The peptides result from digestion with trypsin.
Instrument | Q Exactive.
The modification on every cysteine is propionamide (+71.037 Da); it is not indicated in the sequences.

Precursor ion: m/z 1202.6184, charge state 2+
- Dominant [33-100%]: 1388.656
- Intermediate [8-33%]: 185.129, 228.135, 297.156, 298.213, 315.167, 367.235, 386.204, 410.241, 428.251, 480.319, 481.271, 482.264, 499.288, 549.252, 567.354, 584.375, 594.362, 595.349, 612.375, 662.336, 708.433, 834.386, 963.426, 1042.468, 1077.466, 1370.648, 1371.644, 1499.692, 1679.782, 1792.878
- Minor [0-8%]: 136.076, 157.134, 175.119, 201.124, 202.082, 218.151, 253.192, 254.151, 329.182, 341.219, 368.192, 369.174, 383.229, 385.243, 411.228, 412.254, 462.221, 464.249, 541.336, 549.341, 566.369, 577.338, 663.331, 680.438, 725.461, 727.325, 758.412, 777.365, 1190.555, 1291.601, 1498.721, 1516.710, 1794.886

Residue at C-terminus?
Lysine, symbol K.

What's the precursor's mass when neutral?
With 1.00728 as the proton mass, (m/z − 1.00728) × 2 = 2403.222 Da.

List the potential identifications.
ALLNSLIYQPTLNEGDLSDEAK
How sure: near certain
Competing matches: n/a

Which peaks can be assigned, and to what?
218.151,y2
462.221,y4
549.252,y5
662.336,y6
777.365,y7
834.386,y8
963.426,y9
1077.466,y10
1190.555,y11
1291.601,y12
1388.656,y13
1516.710,y14
1679.782,y15
1792.878,y16
185.129,b2
298.213,b3
412.254,b4
499.288,b5
612.375,b6
725.461,b7
201.124,y2-NH3
329.182,y3-H2O
1370.648,y13-H2O
1371.644,y13-NH3
1498.721,y14-H2O
1499.692,y14-NH3
481.271,b5-H2O
482.264,b5-NH3
594.362,b6-H2O
595.349,b6-NH3
708.433,b7-NH3
157.134,a2
584.375,a6
202.082,int(NS)
228.135,int(LN)
297.156,int(LNS-H2O)
315.167,int(LNS)
341.219,int(LLN)
428.251,int(LLNS)
136.076,immonium Y

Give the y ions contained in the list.
y2, y4, y5, y6, y7, y8, y9, y10, y11, y12, y13, y14, y15 and y16.